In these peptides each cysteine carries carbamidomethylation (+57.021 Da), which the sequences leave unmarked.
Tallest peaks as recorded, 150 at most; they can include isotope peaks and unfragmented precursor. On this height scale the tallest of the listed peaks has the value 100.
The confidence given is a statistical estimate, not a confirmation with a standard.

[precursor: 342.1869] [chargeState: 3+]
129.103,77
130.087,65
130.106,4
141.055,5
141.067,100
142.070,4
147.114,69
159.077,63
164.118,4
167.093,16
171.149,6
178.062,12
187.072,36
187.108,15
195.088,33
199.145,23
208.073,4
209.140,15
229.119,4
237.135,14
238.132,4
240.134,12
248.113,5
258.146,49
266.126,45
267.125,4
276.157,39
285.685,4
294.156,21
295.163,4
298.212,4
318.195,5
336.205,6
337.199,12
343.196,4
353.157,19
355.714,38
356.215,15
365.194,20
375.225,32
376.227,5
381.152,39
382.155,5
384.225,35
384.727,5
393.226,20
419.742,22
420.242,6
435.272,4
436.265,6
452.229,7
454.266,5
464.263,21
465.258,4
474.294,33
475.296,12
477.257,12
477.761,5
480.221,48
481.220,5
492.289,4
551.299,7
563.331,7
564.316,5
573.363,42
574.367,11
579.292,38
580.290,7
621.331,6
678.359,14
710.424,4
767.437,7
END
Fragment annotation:
147.11  y1
276.16  y2
375.23  y3
474.29  y4
573.36  y5
710.42  y6
355.71  y6^2+
767.44  y7
384.23  y7^2+
419.74  y8^2+
477.26  y9^2+
187.07  b2
129.10  y1-H2O
130.09  y1-NH3
258.15  y2-H2O
267.13  b6-H2O^2+
159.08  a2
167.09  GH-CO internal
171.15  VV-CO internal
195.09  GH internal
199.15  VV internal
209.14  HV-CO internal
229.12  VE internal
237.14  HV internal
266.13  AGH internal
294.16  GHV internal
298.21  VVV internal
336.21  HVV internal
365.19  AGHV internal
381.15  DAGH internal
393.23  GHVV internal
435.27  HVVV internal
130.11  y1-H2O 13C
356.22  y6^2+ 13C
376.23  y3 13C
382.16  DAGH internal 13C
384.73  y7^2+ 13C
420.24  y8^2+ 13C
475.30  y4 13C
477.76  y9^2+ 13C
574.37  y5 13C
Possible identities:
1) ADAGHVVVEK (99%)
Molecular formula: C44H73N13O15
Calculated monoisotopic mass: 1023.5349 Da
Share of listed intensity explained: 71%
Cleavages seen: 9 of 9
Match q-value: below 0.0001
Observed mass: 1023.539 Da
Order not shown by the fragments: none

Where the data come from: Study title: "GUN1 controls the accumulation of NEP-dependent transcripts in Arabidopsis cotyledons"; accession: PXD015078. Sampled organism(s): Arabidopsis thaliana. Conditions of this sample: strain: Col-0; genotype: wild type; material: seedlings (cotyledons); treatment: none (no lincomycin); time: 6 days after sowing; extract: soluble protein fraction. Cleaved with trypsin. The mass spectrometer was Q Exactive.